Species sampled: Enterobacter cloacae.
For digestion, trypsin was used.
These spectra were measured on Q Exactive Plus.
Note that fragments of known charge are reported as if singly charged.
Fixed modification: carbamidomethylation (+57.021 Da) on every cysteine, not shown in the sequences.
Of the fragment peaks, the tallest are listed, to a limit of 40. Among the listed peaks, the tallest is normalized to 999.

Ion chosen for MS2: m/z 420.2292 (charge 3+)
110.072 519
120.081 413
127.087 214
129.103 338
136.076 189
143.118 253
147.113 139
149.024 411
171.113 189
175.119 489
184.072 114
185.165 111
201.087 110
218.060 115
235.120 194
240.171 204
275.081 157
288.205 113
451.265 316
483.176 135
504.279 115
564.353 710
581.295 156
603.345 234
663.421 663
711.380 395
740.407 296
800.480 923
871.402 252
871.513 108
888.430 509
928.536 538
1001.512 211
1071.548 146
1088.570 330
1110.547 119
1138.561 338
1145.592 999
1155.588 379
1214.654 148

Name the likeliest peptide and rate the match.
LGCGAHVIYLR (confidence 99%)

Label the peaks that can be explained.
175.12 → y1+
288.21 → y2+
451.27 → y3+
564.35 → y4+
663.42 → y5+
800.48 → y6+
871.51 → y7+
928.54 → y8+
1088.57 → y9+
1145.59 → y10+
171.11 → b2+
1071.55 → y9-NH3+
143.12 → a2+
218.06 → int GC
275.08 → int GCG
110.07 → imm(H)
136.08 → imm(Y)

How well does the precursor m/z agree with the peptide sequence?
The error is +0.4 ppm relative to the theoretical m/z of 420.2290.

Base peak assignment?
It is y10+ at m/z 1145.592: the last 10 residues (GCGAHVIYLR), charge 1+.

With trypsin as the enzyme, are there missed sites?
No missed cleavages.

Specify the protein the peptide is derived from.
tRNA pseudouridine synthase B (truB, A0AAW6NP24), residues 191 to 201.